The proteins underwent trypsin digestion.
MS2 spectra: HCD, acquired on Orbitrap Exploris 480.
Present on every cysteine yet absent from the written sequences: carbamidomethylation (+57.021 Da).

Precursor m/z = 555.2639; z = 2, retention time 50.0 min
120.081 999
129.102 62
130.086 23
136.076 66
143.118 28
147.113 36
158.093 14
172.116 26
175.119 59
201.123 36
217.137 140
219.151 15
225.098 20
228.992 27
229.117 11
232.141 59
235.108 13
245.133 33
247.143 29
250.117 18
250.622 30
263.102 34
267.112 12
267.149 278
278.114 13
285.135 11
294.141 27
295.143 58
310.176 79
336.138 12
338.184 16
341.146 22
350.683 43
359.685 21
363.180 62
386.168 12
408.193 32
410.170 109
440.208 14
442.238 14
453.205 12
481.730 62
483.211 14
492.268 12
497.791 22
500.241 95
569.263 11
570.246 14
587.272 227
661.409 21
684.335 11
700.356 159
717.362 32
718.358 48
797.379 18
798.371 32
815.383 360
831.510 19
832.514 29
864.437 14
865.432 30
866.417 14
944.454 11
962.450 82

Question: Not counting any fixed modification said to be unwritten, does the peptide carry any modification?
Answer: No reportable modification.

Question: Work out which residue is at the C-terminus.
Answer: Arginine (R).

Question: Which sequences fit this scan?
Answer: FFDLSHMGR
Assignment confidence: confident, 99%

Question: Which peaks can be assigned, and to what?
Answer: 175.119 y1 | 232.141 y2 | 363.180 y3 | 500.241 y4 | 250.622 y4++ | 587.272 y5 | 294.141 y5++ | 700.356 y6 | 350.683 y6++ | 815.383 y7 | 408.193 y7++ | 962.450 y8 | 481.730 y8++ | 295.143 b2 | 410.170 b3 | 158.093 y1-NH3 | 483.211 y4-NH3 | 569.263 y5-H2O | 570.246 y5-NH3 | 285.135 y5-H2O++ | 797.379 y7-H2O | 267.149 a2 | 201.123 LS internal | 225.098 SH internal | 229.117 DL internal | 235.108 FD-CO internal | 263.102 FD internal | 338.184 LSH internal | 120.081 imm. F